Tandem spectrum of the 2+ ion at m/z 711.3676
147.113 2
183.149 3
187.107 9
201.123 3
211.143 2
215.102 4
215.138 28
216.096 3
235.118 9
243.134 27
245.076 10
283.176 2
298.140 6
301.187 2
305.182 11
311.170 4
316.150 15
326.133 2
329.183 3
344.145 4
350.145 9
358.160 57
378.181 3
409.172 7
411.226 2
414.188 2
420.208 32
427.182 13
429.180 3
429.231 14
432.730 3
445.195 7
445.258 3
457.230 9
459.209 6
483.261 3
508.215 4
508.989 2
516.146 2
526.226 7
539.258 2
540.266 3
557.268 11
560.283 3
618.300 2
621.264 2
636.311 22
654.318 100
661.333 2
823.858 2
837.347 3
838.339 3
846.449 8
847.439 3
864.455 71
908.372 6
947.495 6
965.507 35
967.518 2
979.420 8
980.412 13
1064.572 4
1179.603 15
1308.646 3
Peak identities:
147.113,y1 +K
305.182,y3 +GT
420.208,y4 +D
557.268,y5 +H
654.318,y6 +P
864.455,y8 +PI
432.730,y8^2+
965.507,y9 +T
483.261,y9^2+
1064.572,y10 +V
1179.603,y11 +D
1308.646,y12 +E
243.134,b2 +IE
358.160,b3 +D
457.230,b4 +V
539.258,y5-H2O
636.311,y6-H2O
846.449,y8-H2O
947.495,y9-H2O
540.266,b5-H2O
215.138,a2
183.149,PI-CO internal
187.107,DV-CO internal
201.123,VT internal
211.143,PI internal
215.102,DV internal
235.118,PH internal
245.076,ED internal
298.140,DVT-H2O internal
316.150,DVT internal
326.133,EDV-H2O internal
344.145,EDV internal
350.145,PHD internal
445.195,EDVT internal
445.258,PIPH internal
508.215,PHDGT internal
560.283,PIPHD internal
Suggested sequence: IEDVTPIPHDGTK
Confidence: very strong, 99%
PTMs: none
Chemical formula: C62H100N16O22
Error: +0.6 ppm
Cleavages seen: 10 of 12
Precursor neutral mass: 1420.721 Da
Stretches of unproven order: P6-I7, G11-T12

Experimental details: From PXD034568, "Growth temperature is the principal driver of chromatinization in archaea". Experimental condition: organism: Methanomassiliicoccus luminyensis; strain: DSM 25720; material: cells; extract: whole cell extract; time: 10 days growth. Protein cleavage by trypsin. These are HCD spectra acquired on Q Exactive.